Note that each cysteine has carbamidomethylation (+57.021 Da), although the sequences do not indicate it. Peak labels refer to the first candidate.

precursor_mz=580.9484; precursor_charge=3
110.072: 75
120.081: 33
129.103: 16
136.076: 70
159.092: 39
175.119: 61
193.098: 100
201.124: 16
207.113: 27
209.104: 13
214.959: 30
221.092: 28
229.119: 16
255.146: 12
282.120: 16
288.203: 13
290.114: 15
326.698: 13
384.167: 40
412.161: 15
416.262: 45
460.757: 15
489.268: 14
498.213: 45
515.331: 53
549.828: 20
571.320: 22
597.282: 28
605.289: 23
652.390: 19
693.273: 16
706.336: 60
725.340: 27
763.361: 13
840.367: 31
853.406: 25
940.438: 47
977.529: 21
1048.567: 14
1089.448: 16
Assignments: imm H at 110.072, y1 at 175.119, y4 at 515.331, y3 at 416.262, a4 at 384.167, imm W at 159.092, y9 at 977.529, y5 at 652.390, b12 at 1089.448, b7 at 693.273, internal GSH at 282.120, y8(2+) at 460.757, b4 at 412.161, y10 at 1048.567, y9(2+) at 489.268, y2 at 288.203, y5(2+) at 326.698
Leading candidate: [Gln->pyro-Glu]-QGGWGSHAGPGNHVQLR, probability 0.99
PTMs: cyclisation to pyroglutamate on the N-terminus
Molecular formula: C75H109N27O22
Monoisotopic mass: 1739.8240 Da
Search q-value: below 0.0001
Protein match: Transcriptional-regulating factor 1 (TRERF1, Q96PN7)
Protein positions: 82-98
Organism: Homo sapiens
Precursor neutral mass: 1739.823 Da
Stretches of unproven order: Q1-W4, G5-H7, P10-N12

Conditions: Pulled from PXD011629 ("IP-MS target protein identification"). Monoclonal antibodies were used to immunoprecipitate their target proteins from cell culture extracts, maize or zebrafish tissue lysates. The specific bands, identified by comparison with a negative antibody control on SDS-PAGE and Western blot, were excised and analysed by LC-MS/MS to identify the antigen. Experimental condition: material: SDS-PAGE gel band of immunoprecipitate; treatment: immunoprecipitation with monoclonal antibody; extract: antibody pull-down, in-gel digest. Proteins were digested with trypsin. Dissociation method: HCD.